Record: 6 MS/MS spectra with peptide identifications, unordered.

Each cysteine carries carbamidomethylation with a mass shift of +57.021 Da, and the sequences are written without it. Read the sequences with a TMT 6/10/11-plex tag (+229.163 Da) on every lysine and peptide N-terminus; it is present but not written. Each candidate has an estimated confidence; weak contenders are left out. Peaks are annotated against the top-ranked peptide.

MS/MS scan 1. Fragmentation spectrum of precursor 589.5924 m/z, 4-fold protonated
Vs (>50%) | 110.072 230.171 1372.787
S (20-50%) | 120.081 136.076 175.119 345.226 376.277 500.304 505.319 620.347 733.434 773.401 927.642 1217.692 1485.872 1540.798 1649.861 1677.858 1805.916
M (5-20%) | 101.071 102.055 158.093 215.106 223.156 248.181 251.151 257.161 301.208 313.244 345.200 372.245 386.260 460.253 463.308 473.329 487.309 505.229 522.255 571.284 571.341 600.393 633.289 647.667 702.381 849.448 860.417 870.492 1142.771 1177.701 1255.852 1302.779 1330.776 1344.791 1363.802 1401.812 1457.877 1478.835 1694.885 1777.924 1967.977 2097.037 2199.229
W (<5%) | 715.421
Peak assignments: 376.277 (y1 +K), 505.319 (y2 +E), 620.347 (y3 +D), 733.434 (y4 +L), 870.492 (y5 +H), 301.208 (b1 +A), 372.245 (b2 +A), 500.304 (b3 +Q), 571.341 (b4 +A), 773.401 (b6 +SD), 1372.787 (b9 +LEK), 1485.872 (b10 +I), 487.309 (y2-H2O), 715.421 (y4-H2O), 1344.791 (a9), 1457.877 (a10), 600.393 (internal LEK), 101.071 (immonium Q), 102.055 (immonium E), 110.072 (immonium H), 230.171 (cleaved tag)
Top candidate: AAQASDLEKIHLDEK
How sure: 99%
Source protein: Transaldolase (TALDO1, P37837); Protein positions: 278-292; Species: Homo sapiens

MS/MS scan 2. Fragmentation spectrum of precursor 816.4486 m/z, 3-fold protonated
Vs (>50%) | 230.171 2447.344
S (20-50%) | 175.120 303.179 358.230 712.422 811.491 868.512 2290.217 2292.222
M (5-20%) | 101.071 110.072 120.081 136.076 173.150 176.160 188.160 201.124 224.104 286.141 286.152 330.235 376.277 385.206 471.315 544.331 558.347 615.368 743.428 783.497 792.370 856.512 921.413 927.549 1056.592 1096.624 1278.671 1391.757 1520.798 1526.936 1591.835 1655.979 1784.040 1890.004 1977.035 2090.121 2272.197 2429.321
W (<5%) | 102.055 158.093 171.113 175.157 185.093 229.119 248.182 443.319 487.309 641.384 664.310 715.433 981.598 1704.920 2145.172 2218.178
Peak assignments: 175.120 (y1 +R), 303.179 (y2 +Q), 664.310 (y5 +MTE), 792.370 (y6 +Q), 921.413 (y7 +E), 1278.671 (y8 +K), 1391.757 (y9 +L), 1520.798 (y10 +E), 1591.835 (y11 +A), 1704.920 (y12 +L), 1890.004 (y14 +GQ), 1977.035 (y15 +S), 2090.121 (y16 +L), 358.230 (b1 +Q), 471.315 (b2 +L), 558.347 (b3 +S), 615.368 (b4 +G), 743.428 (b5 +Q), 856.512 (b6 +L), 927.549 (b7 +A), 1056.592 (b8 +E), 1526.936 (b10 +LK), 1655.979 (b11 +E), 1784.040 (b12 +Q), 2145.172 (b15 +MTE), 158.093 (y1-NH3), 286.152 (y2-NH3), 330.235 (a1), 443.319 (a2), 715.433 (a5), 2447.344 (precursor), 101.071 (immonium Q), 102.055 (immonium E), 230.171 (cleaved tag)
Top candidate: QLSGQLAELKEQMTEQR
How sure: 99%
Source protein: Inositol 1,4,5-trisphosphate-gated calcium channel ITPR2 (ITPR2, Q14571); Protein positions: 2662-2678; Species: Homo sapiens

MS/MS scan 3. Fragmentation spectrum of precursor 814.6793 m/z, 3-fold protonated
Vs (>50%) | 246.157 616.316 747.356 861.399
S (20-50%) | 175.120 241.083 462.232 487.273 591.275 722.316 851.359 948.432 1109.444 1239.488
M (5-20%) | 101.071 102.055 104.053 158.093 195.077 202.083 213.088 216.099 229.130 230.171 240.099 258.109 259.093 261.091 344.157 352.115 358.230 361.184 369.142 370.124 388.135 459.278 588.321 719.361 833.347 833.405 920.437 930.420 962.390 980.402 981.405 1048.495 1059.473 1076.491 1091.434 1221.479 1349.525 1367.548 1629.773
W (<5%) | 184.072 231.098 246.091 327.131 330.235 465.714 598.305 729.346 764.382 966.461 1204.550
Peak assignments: 175.120 (y1 +R), 246.157 (y2 +A), 361.184 (y3 +D), 462.232 (y4 +T), 591.275 (y5 +E), 722.316 (y6 +M), 851.359 (y7 +E), 980.402 (y8 +E), 1109.444 (y9 +E), 358.230 (b1 +Q), 487.273 (b2 +E), 616.316 (b3 +E), 747.356 (b4 +M), 861.399 (b5 +N), 948.432 (b6 +S), 1076.491 (b7 +Q), 1204.550 (b8 +Q), 158.093 (y1-NH3), 229.130 (y2-NH3), 344.157 (y3-NH3), 833.347 (y7-H2O), 962.390 (y8-H2O), 1091.434 (y9-H2O), 1349.525 (y11-NH3), 598.305 (b3-H2O), 729.346 (b4-H2O), 930.420 (b6-H2O), 1059.473 (b7-NH3), 330.235 (a1), 459.278 (a2), 588.321 (a3), 719.361 (a4), 833.405 (a5), 920.437 (a6), 1048.495 (a7), 184.072 (internal NS-H2O), 202.083 (internal NS), 213.088 (internal ET-H2O), 216.099 (internal SQ), 231.098 (internal ET), 240.099 (internal QE-H2O), 241.083 (internal EE-H2O), 246.091 (internal MN), 258.109 (internal QE), 259.093 (internal EE), 261.091 (internal EM), 370.124 (internal EEE-H2O), 388.135 (internal EEE), 101.071 (immonium Q), 102.055 (immonium E), 104.053 (immonium M), 230.171 (cleaved tag)
Top candidate: QEEMNSQQEEEEMETDAR
How sure: 99%
Source protein: Splicing factor 3B subunit 2 (SF3B2, Q13435); Protein positions: 284-301; Species: Homo sapiens

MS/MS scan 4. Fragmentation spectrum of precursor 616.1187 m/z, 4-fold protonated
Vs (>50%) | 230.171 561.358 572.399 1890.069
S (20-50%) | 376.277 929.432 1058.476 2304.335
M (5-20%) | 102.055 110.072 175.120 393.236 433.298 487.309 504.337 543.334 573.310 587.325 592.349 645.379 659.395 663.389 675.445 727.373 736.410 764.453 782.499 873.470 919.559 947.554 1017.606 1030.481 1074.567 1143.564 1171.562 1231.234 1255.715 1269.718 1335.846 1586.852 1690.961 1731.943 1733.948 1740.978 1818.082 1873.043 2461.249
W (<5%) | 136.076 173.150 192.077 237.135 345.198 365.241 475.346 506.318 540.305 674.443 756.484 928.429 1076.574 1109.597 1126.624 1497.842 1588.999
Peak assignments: 376.277 (y1 +K), 475.346 (y2 +V), 572.399 (y3 +P), 1335.846 (y8), 1588.999 (y10 +PR), 393.236 (b1 +Y), 506.318 (b2 +L), 736.410 (b4 +ET), 873.470 (b5 +H), 1126.624 (b7 +PR), 592.349 (b11+++), 1890.069 (b12 +D), 1109.597 (b7-NH3), 1873.043 (b12-NH3), 365.241 (a1), 1231.234 (precursor++), 764.453 (internal PPKPD), 102.055 (immonium E), 110.072 (immonium H), 136.076 (immonium Y), 230.171 (cleaved tag)
Top candidate: YLETHPRPPKPDPVK
How sure: 99%
Source protein: Metastasis-associated protein MTA1 (MTA1, Q13330); Protein positions: 540-554; Species: Homo sapiens

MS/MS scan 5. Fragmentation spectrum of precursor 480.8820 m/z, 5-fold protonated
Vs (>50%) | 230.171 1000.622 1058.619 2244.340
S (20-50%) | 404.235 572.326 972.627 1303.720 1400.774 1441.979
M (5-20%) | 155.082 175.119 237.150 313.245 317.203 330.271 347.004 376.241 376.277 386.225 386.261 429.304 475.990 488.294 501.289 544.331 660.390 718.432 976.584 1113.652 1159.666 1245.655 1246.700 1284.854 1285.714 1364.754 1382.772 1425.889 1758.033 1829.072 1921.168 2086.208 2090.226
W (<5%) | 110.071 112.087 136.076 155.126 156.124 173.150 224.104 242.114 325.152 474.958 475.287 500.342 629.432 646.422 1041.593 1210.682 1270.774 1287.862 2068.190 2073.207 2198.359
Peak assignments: 376.277 (y1 +K), 718.432 (y5), 1058.619 (y8 +PSR), 1159.666 (y9 +T), 1246.700 (y10 +S), 1303.720 (y11 +G), 1400.774 (y12 +P), 1758.033 (y13 +K), 1829.072 (y14 +A), 317.203 (b1 +S), 404.235 (b2 +S), 501.289 (b3 +P), 572.326 (b4 +A), 1000.622 (b6 +AK), 429.304 (y2-H2O), 1041.593 (y8-NH3), 1285.714 (y11-H2O), 1382.772 (y12-H2O), 386.225 (b2-H2O), 376.241 (a2), 544.331 (a4), 972.627 (a6), 155.082 (internal PG), 224.104 (internal PGS-H2O), 242.114 (internal PGS), 500.342 (internal AAK), 112.087 (immonium R-NH3), 230.171 (cleaved tag)
Top candidate: SSPAAKPGSTPSRPSSAK
How sure: 99%
Source protein: Microtubule-associated protein RP/EB family member 2 (MAPRE2, Q15555); Protein positions: 208-225; Species: Homo sapiens

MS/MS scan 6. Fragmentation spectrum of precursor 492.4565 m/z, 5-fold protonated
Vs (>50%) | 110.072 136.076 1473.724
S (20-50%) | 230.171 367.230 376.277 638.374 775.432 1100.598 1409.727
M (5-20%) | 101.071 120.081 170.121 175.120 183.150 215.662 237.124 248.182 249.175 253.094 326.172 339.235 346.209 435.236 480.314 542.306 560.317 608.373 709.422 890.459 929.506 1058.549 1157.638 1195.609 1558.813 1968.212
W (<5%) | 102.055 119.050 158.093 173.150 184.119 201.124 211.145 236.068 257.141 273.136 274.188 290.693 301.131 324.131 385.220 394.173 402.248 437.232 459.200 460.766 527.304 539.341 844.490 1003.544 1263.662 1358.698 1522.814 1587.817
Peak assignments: 376.277 (y1 +K), 638.374 (y3 +FD), 775.432 (y4 +H), 890.459 (y5 +D), 1003.544 (y6 +L), 1100.598 (y7 +P), 1263.662 (y8 +Y), 367.230 (b1 +H), 184.119 (b1++), 480.314 (b2 +L), 608.373 (b3 +Q), 709.422 (b4 +T), 929.506 (b6 +YG), 1058.549 (b7 +E), 1195.609 (b8 +H), 346.209 (b4-H2O++), 339.235 (a1), 183.150 (internal PL-CO), 211.145 (internal PL), 253.094 (internal DH), 273.136 (internal HY-CO), 301.131 (internal HY), 324.131 (internal GEH), 326.172 (internal PLD), 101.071 (immonium Q), 102.055 (immonium E), 110.072 (immonium H), 120.081 (immonium F), 136.076 (immonium Y), 230.171 (cleaved tag)
Top candidate: HLQTYGEHYPLDHFDK
How sure: 99%
Source protein: 2-oxoisovalerate dehydrogenase subunit alpha, mitochondrial (BCKDHA, P12694); Protein positions: 430-445; Species: Homo sapiens

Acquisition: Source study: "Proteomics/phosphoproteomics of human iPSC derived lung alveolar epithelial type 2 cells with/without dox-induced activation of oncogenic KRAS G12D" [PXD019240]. The specimen is from Homo sapiens. Proteins were proteolysed with trypsin. Measurements were performed with Q Exactive HF-X as the instrument. Fragment m/z values are singly charged equivalents where a charge could be assigned, and as recorded otherwise.